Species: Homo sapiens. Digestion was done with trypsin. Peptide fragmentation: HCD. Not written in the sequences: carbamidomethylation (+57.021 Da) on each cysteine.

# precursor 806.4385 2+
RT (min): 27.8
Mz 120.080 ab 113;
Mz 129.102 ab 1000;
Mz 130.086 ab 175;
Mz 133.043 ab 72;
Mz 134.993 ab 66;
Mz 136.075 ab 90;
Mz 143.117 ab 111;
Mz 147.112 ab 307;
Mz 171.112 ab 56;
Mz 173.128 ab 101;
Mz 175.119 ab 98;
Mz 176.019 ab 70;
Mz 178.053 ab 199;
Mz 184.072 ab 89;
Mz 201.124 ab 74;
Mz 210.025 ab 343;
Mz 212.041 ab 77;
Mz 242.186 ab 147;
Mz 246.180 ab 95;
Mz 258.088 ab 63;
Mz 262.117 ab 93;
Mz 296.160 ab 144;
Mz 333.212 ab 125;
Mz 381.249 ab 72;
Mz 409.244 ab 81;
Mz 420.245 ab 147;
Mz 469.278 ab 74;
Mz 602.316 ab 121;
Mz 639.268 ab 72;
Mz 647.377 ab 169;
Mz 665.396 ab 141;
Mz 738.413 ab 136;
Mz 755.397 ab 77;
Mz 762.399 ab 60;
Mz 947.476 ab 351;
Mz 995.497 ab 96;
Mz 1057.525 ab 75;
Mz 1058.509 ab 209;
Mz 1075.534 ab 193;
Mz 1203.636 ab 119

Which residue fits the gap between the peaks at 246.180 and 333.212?
They sit 87.032 apart, and that matches serine (S) (residue mass 87.032).

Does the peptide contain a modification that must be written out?
Yes. Modification entry: cyclisation to pyroglutamate on the N-terminus.

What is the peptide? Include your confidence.
1. [Gln->pyro-Glu]-QALLKQGQDNLSSVK	99%

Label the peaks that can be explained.
m/z 129.102: y1-H2O
m/z 130.086: y1-NH3
m/z 147.112: y1
m/z 173.128: int(LS-CO)
m/z 201.124: int(LS)
m/z 242.186: int(LK)
m/z 246.180: y2
m/z 296.160: b3
m/z 333.212: y3
m/z 381.249: a4
m/z 409.244: b4
m/z 420.245: y4
m/z 602.316: y11 2+
m/z 647.377: y6
m/z 665.396: b6
m/z 762.399: y7
m/z 947.476: y9
m/z 1057.525: y10-H2O
m/z 1058.509: y10-NH3
m/z 1075.534: y10
m/z 1203.636: y11

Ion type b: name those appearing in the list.
b3, b4 and b6.

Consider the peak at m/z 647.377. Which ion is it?
m/z 647.377: y6, the last 6 residues (NLSSVK), charge 1+.